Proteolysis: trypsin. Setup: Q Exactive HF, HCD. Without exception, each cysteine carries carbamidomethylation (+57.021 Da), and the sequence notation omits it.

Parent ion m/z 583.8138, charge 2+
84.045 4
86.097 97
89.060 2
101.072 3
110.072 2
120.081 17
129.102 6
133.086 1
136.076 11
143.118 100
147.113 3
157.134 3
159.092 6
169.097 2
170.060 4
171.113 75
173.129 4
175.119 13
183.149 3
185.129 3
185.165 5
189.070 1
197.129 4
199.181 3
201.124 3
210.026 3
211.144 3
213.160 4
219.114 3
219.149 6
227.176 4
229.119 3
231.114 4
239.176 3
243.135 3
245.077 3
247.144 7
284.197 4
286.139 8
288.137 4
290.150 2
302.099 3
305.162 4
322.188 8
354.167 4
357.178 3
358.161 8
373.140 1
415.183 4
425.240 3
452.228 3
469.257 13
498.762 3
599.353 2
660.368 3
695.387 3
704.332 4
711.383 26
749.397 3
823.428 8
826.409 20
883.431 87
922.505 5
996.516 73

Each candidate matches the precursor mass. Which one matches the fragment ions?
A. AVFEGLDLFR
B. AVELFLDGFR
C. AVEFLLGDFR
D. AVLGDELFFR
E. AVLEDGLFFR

The peptide is AVLGDELFFR (D). b and y ions with a match: 5 for A, 5 for B, 5 for C, 10 for D and 8 for E.

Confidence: 99%
Fragment ions: imm(E-H2O) = 84.045, imm(L/I) = 86.097, imm(F) = 120.081, a2+ = 143.118, b2+ = 171.113, y1+ = 175.119, int(VL-CO) = 185.165, int(VL) = 213.160, int(EL) = 243.135, int(DE) = 245.077, b3+ = 284.197, int(LGD) = 286.139, int(GDE) = 302.099, y2-NH3+ = 305.162, y2+ = 322.188, int(DEL) = 358.161, int(LGDE) = 415.183, y3-NH3+ = 452.228, y3+ = 469.257, y8++ = 498.762, y5+ = 711.383, y6+ = 826.409, y7+ = 883.431, y8+ = 996.516